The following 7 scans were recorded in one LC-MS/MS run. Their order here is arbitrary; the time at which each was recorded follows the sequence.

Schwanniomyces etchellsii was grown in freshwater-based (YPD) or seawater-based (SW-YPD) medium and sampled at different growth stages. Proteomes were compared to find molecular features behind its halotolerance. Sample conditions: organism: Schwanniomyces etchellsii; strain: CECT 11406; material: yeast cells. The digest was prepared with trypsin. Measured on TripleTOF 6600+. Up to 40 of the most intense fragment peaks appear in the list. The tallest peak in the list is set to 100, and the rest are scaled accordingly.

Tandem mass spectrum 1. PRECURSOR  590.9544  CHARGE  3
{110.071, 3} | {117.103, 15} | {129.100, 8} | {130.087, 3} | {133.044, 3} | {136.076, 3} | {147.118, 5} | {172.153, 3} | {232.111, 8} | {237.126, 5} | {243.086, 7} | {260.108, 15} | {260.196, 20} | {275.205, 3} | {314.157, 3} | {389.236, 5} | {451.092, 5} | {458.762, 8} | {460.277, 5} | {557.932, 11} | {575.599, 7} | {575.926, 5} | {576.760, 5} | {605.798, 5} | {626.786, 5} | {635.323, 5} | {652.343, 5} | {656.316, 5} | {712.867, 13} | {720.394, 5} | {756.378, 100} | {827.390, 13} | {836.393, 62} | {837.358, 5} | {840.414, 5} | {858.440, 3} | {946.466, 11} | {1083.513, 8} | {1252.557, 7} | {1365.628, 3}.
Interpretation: VC[Carbamidomethyl]SIDLHGDHTFELK - near certain, 99%
Fragment ions: y(13)++ (756.38) | y(14)++ (836.39) | y(2) (260.20) | b(2) (260.11) | y(14)-H2O++ (827.39) | y(12)++ (712.87) | y(14)+++ (557.93) | y(8) (946.47) | y(9) (1083.51) | a(2) (232.11) | y(3) (389.24) | y(11)++ (656.32) | imm H (110.07) | y(1)-NH3 (130.09) | imm C(cam) (133.04)
tR = 18.4 min

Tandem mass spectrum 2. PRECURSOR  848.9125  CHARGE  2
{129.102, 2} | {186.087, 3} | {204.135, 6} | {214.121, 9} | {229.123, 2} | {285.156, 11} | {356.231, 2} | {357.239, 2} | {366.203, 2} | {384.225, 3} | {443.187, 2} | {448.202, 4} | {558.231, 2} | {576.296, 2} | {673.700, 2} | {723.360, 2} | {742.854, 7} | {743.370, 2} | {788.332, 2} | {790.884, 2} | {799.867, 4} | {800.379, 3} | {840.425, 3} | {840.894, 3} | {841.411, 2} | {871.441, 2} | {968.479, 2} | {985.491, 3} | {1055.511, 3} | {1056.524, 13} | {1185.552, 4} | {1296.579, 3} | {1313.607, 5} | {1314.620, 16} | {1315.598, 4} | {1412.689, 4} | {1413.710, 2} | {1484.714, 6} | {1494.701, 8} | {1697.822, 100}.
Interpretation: VNAVEEANFFKEDGK - near certain, 99%
Fragment ions: b(3) (285.16) | b(2) (214.12) | y(2) (204.14) | y(11) (1313.61) | y(12) (1412.69) | y(4) (448.20) | b(4) (384.23) | y(9) (1055.51) | y(11)-NH3 (1296.58) | y(6) (723.36) | y(1)-H2O (129.10) | a(4) (356.23) | y(5) (576.30)
tR = 19.7 min

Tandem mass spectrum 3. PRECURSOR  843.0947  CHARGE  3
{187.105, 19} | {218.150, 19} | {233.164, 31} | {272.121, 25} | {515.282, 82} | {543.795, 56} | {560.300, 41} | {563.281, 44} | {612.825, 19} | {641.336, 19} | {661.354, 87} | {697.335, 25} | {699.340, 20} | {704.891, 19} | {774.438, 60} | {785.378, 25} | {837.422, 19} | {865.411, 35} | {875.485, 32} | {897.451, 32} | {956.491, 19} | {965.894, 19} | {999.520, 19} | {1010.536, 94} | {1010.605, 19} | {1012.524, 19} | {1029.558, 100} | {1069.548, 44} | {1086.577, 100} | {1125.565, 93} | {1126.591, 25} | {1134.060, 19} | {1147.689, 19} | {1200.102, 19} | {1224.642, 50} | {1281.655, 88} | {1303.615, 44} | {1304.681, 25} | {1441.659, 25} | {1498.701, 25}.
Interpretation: FINANHSILDVGC[Carbamidomethyl]GPGTITNDLAK - near certain, 99%
Fragment ions: y(10) (1029.56) | y(11) (1086.58) | b(9) (1010.54) | b(10) (1125.57) | b(12) (1281.66) | y(6) (661.35) | y(10)++ (515.28) | y(7) (774.44) | y(11)++ (543.80) | b(11) (1224.64) | y(11)-NH3 (1069.55) | y(13) (1303.62) | b(10)++ (563.28) | y(5) (560.30) | y(8) (875.49) | b(8) (897.45) | a(2) (233.16) | b(14) (1498.70) | b(6) (697.34) | y(2) (218.15) | b(11)++ (612.83) | b(12)++ (641.34) | precursor-NH3+++ (837.42) | y(10)-NH3 (1012.52) | y(22)++ (1134.06)
tR = 26.2 min

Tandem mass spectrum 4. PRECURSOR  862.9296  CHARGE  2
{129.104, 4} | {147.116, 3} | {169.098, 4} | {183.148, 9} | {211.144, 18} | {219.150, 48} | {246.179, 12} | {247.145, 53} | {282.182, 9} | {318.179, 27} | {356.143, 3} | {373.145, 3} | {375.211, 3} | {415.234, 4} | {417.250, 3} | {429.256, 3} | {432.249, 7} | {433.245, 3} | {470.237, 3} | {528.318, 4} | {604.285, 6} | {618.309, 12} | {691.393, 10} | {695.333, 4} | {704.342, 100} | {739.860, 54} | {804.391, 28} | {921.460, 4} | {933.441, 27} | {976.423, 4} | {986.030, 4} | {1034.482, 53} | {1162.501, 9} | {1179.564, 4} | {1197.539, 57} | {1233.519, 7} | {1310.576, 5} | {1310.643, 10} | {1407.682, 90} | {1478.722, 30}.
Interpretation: FVAPLYTEWADGEVK - near certain, 99%
Fragment ions: y(12)++ (704.34) | y(12) (1407.68) | y(10) (1197.54) | y(13)++ (739.86) | b(2) (247.15) | y(9) (1034.48) | a(2) (219.15) | y(13) (1478.72) | y(7) (804.39) | b(3) (318.18) | y(8) (933.44) | int PL (211.14) | y(2) (246.18) | y(6) (618.31) | y(11) (1310.64) | b(6) (691.39) | int PL-CO (183.15) | int APL (282.18) | y(4) (432.25) | y(1)-H2O (129.10) | int AP (169.10) | b(4) (415.23) | b(5) (528.32) | y(12)-H2O++ (695.33) | b(8) (921.46)
tR = 30.8 min

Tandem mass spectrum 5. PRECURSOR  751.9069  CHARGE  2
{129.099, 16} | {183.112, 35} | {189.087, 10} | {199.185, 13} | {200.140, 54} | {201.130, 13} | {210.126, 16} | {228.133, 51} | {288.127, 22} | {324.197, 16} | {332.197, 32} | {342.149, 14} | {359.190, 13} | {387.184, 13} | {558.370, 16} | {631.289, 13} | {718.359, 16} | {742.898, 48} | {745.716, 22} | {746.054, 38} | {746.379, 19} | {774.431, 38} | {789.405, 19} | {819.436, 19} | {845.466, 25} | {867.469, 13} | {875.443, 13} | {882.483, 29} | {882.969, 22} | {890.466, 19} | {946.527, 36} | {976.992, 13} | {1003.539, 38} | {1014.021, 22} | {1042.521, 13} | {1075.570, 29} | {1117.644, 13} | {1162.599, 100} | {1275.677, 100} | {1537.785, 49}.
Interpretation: QVISETASELIGAGK - near certain, 99%
Fragment ions: y(13) (1275.68) | y(12) (1162.60) | a(2) (200.14) | b(2) (228.13) | precursor-H2O++ (742.90) | y(8) (774.43) | y(10) (946.53) | y(4) (332.20) | y(11) (1075.57) | y(9) (845.47) | b(2)-H2O (210.13) | b(3)-NH3 (324.20) | y(6) (558.37)
tR = 23.5 min

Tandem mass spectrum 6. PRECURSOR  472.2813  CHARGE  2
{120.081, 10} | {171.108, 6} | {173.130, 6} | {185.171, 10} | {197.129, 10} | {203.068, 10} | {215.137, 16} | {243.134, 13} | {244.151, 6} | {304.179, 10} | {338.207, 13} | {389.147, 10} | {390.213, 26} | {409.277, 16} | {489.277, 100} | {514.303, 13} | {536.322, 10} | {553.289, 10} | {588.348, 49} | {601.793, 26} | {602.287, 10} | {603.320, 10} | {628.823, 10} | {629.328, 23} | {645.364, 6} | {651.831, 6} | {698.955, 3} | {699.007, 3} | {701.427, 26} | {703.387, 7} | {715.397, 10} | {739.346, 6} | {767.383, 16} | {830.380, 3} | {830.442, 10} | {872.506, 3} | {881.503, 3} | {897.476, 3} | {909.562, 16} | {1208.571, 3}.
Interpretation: ELLVVGTGR - near certain, 99%
Fragment ions: y(5) (489.28) | y(6) (588.35) | y(4) (390.21) | y(7) (701.43) | a(2) (215.14) | b(2) (243.13) | b(3)-H2O (338.21)
tR = 16.7 min

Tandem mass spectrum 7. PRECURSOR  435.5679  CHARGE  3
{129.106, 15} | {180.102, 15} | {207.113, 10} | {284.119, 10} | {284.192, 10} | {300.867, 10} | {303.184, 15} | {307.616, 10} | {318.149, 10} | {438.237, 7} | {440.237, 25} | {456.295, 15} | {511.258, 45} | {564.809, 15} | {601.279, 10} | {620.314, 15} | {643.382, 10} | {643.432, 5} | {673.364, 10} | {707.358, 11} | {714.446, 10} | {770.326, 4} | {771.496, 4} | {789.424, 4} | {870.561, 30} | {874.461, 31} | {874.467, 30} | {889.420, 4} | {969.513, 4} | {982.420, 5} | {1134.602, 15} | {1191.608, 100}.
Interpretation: IGIM[Oxidation]PSHIHQR - near certain, 99%
Fragment ions: y(10) (1191.61) | y(8)++ (511.26) | y(7) (874.47) | y(3) (440.24) | y(2) (303.18) | y(9) (1134.60) | b(3) (284.19) | int GIM[Oxidation] (318.15) | y(5)-NH3 (673.36)
tR = 7.4 min